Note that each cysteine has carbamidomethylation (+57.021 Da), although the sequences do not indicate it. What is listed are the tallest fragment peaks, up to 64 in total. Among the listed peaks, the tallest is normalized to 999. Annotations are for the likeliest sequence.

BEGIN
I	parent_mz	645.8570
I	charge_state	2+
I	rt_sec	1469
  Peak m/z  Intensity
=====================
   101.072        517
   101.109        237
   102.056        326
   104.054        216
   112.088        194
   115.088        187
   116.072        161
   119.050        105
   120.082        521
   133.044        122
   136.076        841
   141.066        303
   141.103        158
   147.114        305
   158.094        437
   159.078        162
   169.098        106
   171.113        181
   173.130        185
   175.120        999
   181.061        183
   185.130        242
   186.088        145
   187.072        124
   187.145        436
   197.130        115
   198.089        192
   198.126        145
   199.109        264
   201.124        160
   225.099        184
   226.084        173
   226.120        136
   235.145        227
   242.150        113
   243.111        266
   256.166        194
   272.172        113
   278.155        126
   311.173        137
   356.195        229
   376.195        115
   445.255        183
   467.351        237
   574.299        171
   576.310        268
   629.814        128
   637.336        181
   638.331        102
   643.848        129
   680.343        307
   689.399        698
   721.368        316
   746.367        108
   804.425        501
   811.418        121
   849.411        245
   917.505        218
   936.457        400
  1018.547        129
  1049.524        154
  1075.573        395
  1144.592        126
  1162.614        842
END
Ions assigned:
mz,ion
175.12,y1+
376.20,y3+
576.31,y5+
689.40,y6+
804.43,y7+
917.51,y8+
1018.55,y9+
1075.57,y10+
1162.61,y11+
158.09,y1-NH3+
1144.59,y11-H2O+
198.13,b2-H2O+
199.11,b2-NH3+
356.20,b4-H2O+
101.11,a1+
637.34,parent-NH3++
112.09,imm(R-NH3)
Best hit: KSGTIDLSISNR
Est. probability: 99%
Molecular formula: C53H95N17O20
Calculated monoisotopic mass: 1289.6939 Da
Precursor mass error: +4.3 ppm
Intensity explained: 37%
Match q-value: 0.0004
Stretches of unproven order: S8-I9, S10-N11

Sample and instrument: Taxonomy: Mus musculus. The sample: strain: C57BL/6; material: testis extract; genotype: Mael knockout; time: 3 months of age; treatment: anti-ORF1p immunoprecipitation; rnase treatment: none. Proteins were digested with trypsin. Setup: Q Exactive, HCD.